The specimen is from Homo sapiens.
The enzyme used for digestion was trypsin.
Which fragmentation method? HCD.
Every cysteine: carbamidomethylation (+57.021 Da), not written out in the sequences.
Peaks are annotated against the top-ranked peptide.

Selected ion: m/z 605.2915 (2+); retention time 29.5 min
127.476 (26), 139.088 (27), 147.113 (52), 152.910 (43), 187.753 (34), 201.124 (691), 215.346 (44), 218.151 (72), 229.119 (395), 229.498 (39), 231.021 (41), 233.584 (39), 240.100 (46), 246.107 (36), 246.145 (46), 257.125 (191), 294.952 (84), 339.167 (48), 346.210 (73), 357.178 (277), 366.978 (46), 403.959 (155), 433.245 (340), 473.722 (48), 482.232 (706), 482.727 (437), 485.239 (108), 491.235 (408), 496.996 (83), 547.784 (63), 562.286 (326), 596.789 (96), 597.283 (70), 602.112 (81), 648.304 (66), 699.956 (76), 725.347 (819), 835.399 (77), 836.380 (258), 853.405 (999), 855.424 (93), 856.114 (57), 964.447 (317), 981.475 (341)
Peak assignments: y(1)+ +K 147.113, y(2)+ +A 218.151, y(3)+ +Q 346.210, y(4)+ +S 433.245, y(5)+ +Q(deam) 562.286, y(6)+ +Y 725.347, y(7)+ +Q 853.405, y(8)+ +Q 981.475, y(8)++ 491.235, y(9)++ +L 547.784, b(2)+ +DL 229.119, b(3)+ +Q 357.178, b(4)+ +Q 485.239, b(5)+ +Y 648.304, y(7)-H2O+ 835.399, y(7)-NH3+ 836.380, y(8)-NH3+ 964.447, y(8)-H2O++ 482.232, y(8)-NH3++ 482.727, b(3)-H2O+ 339.167, a(2)+ 201.124, p-NH3++ 596.789, int. QQ 257.125
Top hit: DLQQYQ(deam)SQAK
Est. probability: 0.99
PTMs: deamidation on Q6
Calculated mass: 1208.5673 Da
Precursor mass error: +0.9 ppm
Explained intensity: 85%
From protein: Vesicle-trafficking protein SEC22b (SEC22B, O75396)
Position in protein: 29-38
Measured neutral mass: 1208.568 Da
Residues the ladder does not order: none